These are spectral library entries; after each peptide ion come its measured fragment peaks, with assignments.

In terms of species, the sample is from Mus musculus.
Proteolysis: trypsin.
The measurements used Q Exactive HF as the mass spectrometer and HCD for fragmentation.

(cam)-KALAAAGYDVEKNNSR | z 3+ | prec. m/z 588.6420
(115.087,62) = AA-CO internal,(119.049,53),(129.103,497),(136.076,685) = imm. Y,(141.102,999),
(143.082,57) = AA internal,(155.118,123),(157.134,145) = AL-CO internal,(158.093,77) = y(1)-NH3,(169.097,97),
(175.119,269) = y(1),(183.113,77),(185.129,253) = AL internal,(186.124,84) = b(1),(187.108,88),
(193.097,158) = GY-CO internal,(195.113,115),(201.124,56),(212.140,77) = b(4)-H2O^2,(214.119,48) = AAA internal,
(221.092,66) = GY internal,(240.134,324) = b(2)-NH3,(246.124,76),(256.166,204) = ALA internal,(257.161,78) = b(2),
(262.151,76) = y(2),(279.098,75) = YD internal,(307.213,54),(327.203,65) = ALAA internal,(336.119,157) = GYD internal,
(352.235,90) = b(3)-H2O,(353.219,56) = b(3)-NH3,(361.208,48),(370.245,124) = b(3),(376.194,106) = y(3),
(389.146,86),(407.156,90) = AGYD internal,(424.255,122) = b(4)-NH3,(441.282,52) = b(4),(456.282,86),
(473.210,85) = y(4)-NH3,(490.237,445) = y(4),(495.292,65) = b(5)-NH3,(512.320,148) = b(5),(583.356,106) = b(6),
(591.783,62),(601.304,61) = y(5)-NH3,(618.333,524) = y(5),(623.352,65) = b(7)-NH3,(640.379,154) = b(7),
(645.321,69),(662.320,49) = y(12)^2,(729.365,67) = y(6)-H2O,(730.348,56) = y(6)-NH3,(747.375,542) = y(6),
(846.444,302) = y(7),(918.470,134) = b(9),(944.445,60) = y(8)-NH3,(961.471,324) = y(8),(1124.533,72) = y(9),
(1181.554,172) = y(10),(1252.594,86) = y(11),(1253.596,99) = y(11)+i,(1323.624,55) = y(12)
Certainty: 0.85